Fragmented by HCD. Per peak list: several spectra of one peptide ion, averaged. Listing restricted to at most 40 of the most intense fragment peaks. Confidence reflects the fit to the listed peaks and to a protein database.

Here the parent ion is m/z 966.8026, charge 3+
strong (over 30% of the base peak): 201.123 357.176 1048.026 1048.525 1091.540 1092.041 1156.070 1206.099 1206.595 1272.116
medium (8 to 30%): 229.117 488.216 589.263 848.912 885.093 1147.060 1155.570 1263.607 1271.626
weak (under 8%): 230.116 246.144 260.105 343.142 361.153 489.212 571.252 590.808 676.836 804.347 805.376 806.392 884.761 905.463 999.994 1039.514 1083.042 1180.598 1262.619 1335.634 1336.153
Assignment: DIQMTQSPSTLSASVGDRVTITCSASSR
Confidence: high, 90%
Theoretical neutral mass: 2897.3859 Da; Backbone bonds with an ion: 10 of 27; Order not fixed by the main ion series: D1-I2, P8-T10, S12-V15, G16-D17, R18-R28
Marked peaks: 201.123 a2, 229.117 b2, 230.116 internal TQ, 260.105 internal QM, 343.142 internal QMT-18, 357.176 b3, 361.153 internal QMT, 488.216 b4, 489.212 internal QMTQ, 571.252 b5-18, 589.263 b5, 590.808 y11^2+, 676.836 y13^2+, 804.347 b7, 806.392 y8-18, 848.912 y17^2+, 905.463 y18^2+, 1039.514 y21-17^2+, 1048.026 y21^2+, 1048.525 y21^2+ isotope, 1083.042 y22-17^2+, 1091.540 y22^2+, 1092.041 y22^2+ isotope, 1147.060 y23-17^2+, 1155.570 y23^2+, 1156.070 y23^2+ isotope, 1180.598 y11, 1206.099 y24^2+, 1206.595 y24^2+ isotope, 1262.619 y25-18^2+, 1271.626 y25^2+, 1272.116 y25^2+ isotope, 1335.634 y26^2+, 1336.153 y26^2+ isotope